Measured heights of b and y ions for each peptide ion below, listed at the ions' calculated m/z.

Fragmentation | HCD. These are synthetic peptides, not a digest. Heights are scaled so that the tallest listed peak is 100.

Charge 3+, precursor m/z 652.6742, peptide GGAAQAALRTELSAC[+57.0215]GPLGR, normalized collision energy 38
115.05 (7) <b2>
175.12 (23) <y1>
186.09 (69) <b3>
221.64 (3) <y4^2>
232.14 (8) <y2>
250.15 (2) <y5^2>
257.12 (28) <b4>
330.17 (3) <y6^2>
345.22 (4) <y3>
385.18 (2) <b5>
442.28 (16) <y4>
499.30 (37) <y5>
658.84 (9) <y12^2>
659.33 (42) <y6>
715.38 (13) <y13^2>
730.37 (21) <y7>
750.90 (54) <y14^2>
786.42 (100) <y15^2>
796.44 (5) <b9>
817.40 (35) <y8>
850.45 (58) <y16^2>
885.97 (21) <y17^2>
921.49 (3) <y18^2>
930.48 (18) <y9>
1026.53 (9) <b11>
1059.53 (9) <y10>
1160.57 (11) <y11>

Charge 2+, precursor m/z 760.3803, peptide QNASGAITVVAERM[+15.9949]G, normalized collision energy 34
243.11 (58) <b2>
314.15 (46) <b3>
379.18 (20) <y3>
401.18 (14) <b4>
508.22 (14) <y4>
529.24 (14) <b6>
579.26 (52) <y5>
678.32 (48) <y6>
777.39 (38) <y7>
878.44 (100) <y8>
991.52 (52) <y9>
1062.56 (13) <y10>
1119.58 (29) <y11>
1206.61 (47) <y12>
1277.65 (29) <y13>

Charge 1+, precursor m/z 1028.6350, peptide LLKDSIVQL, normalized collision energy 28
227.18 (7) <b2>
359.23 (7) <y3>
470.30 (23) <b4>
557.33 (34) <b5>
670.41 (85) <b6>
769.48 (100) <b7>
802.47 (18) <y7>
897.54 (59) <b8>
915.55 (13) <y8>

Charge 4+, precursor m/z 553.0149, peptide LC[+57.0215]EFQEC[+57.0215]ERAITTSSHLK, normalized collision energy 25
147.11 (15) <y1>
274.12 (63) <b2>
286.16 (6) <y5^2>
336.69 (15) <y6^2>
387.21 (17) <y7^2>
403.16 (20) <b3>
468.24 (6) <y12^3>
484.29 (18) <y4>
550.23 (19) <b4>
553.94 (6) <y14^3>
571.32 (63) <y5>
602.96 (38) <y15^3>
621.84 (20) <y11^2>
626.76 (7) <b9^2>
645.98 (52) <y16^3>
662.28 (71) <b10^2>
672.37 (66) <y6>
678.29 (7) <b5>
699.32 (100) <y17^3>
701.86 (75) <y12^2>
718.82 (15) <b11^2>
766.38 (87) <y13^2>
773.42 (55) <y7>
830.41 (40) <y14^2>
903.94 (28) <y15^2>

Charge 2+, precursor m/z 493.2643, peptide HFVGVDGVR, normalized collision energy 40
175.12 (100) <y1>
285.13 (74) <b2>
328.16 (11) <b6^2>
331.21 (98) <y3>
384.20 (5) <b3>
441.22 (9) <b4>
446.24 (9) <y4>
545.30 (9) <y5>
602.33 (41) <y6>
701.39 (77) <y7>
848.46 (49) <y8>

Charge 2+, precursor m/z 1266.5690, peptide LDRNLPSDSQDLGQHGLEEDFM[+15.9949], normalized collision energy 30
166.05 (19) <y1>
313.12 (16) <y2>
385.22 (12) <b3>
499.26 (28) <b4>
612.35 (35) <b5>
621.29 (8) <b11^2>
677.83 (5) <b12^2>
709.40 (5) <b6>
796.43 (6) <b7>
838.90 (19) <b15^2>
867.41 (51) <b16^2>
911.46 (100) <b8>
923.96 (16) <b17^2>
988.48 (29) <b18^2>
993.40 (12) <y8>
1053.00 (14) <b19^2>
1110.51 (38) <b20^2>
1126.55 (13) <b10>
1184.05 (7) <b21^2>
1241.58 (78) <b11>

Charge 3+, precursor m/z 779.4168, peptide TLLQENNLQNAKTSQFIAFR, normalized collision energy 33
175.12 (53) <y1>
215.14 (100) <b2>
322.19 (8) <y2>
328.22 (14) <b3>
393.22 (31) <y3>
506.31 (17) <y4>
585.32 (15) <b5>
653.38 (8) <y5>
705.88 (13) <y12^2>
781.44 (12) <y6>
868.47 (28) <y7>
876.46 (44) <y15^2>
940.98 (32) <y16^2>
969.52 (61) <y8>
1005.01 (25) <y17^2>
1061.56 (38) <y18^2>
1097.61 (30) <y9>
1168.65 (14) <y10>
1282.69 (15) <y11>
1410.75 (16) <y12>

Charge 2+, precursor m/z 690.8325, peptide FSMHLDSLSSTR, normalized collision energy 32
175.12 (11) <y1>
235.11 (12) <b2>
276.17 (3) <y2>
363.20 (5) <y3>
383.19 (1) <y7^2>
450.23 (12) <y4>
503.21 (27) <b4>
508.26 (93) <y9^2>
563.31 (8) <y5>
573.78 (22) <y10^2>
616.29 (11) <b5>
617.30 (23) <y11^2>
650.35 (50) <y6>
731.32 (7) <b6>
765.37 (98) <y7>
818.35 (2) <b7>
878.46 (100) <y8>
931.43 (2) <b8>
1015.52 (31) <y9>
1018.47 (1) <b9>
1105.50 (1) <b10>
1146.56 (7) <y10>
1233.59 (2) <y11>

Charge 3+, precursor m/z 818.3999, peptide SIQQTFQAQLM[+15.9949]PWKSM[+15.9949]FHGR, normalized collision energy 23
175.12 (6) <y1>
201.12 (33) <b2>
329.18 (49) <b3>
457.24 (10) <b4>
558.29 (22) <b5>
581.28 (27) <y9^2>
705.36 (9) <b6>
711.34 (10) <y11^2>
775.37 (22) <y12^2>
810.89 (66) <y13^2>
874.92 (49) <y14^2>
948.46 (99) <y15^2>
998.98 (100) <y16^2>
1063.01 (84) <y17^2>
1127.04 (34) <y18^2>

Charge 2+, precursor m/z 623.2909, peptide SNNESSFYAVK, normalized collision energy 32
147.11 (50) <y1>
202.08 (75) <b2>
246.18 (27) <y2>
316.13 (12) <b3>
317.22 (38) <y3>
445.17 (13) <b4>
480.28 (27) <y4>
627.35 (24) <y5>
714.38 (42) <y6>
801.41 (100) <y7>
930.46 (29) <y8>
1044.50 (53) <y9>

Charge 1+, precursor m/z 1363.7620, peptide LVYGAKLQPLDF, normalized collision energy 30
213.16 (11) <b2>
433.24 (12) <b4>
491.25 (16) <y4>
504.28 (32) <b5>
619.31 (6) <y5>
632.38 (26) <b6>
745.46 (83) <b7>
860.49 (13) <y7>
873.52 (100) <b8>
988.55 (7) <y9>
1083.66 (8) <b10>
1151.61 (6) <y10>
1198.68 (12) <b11>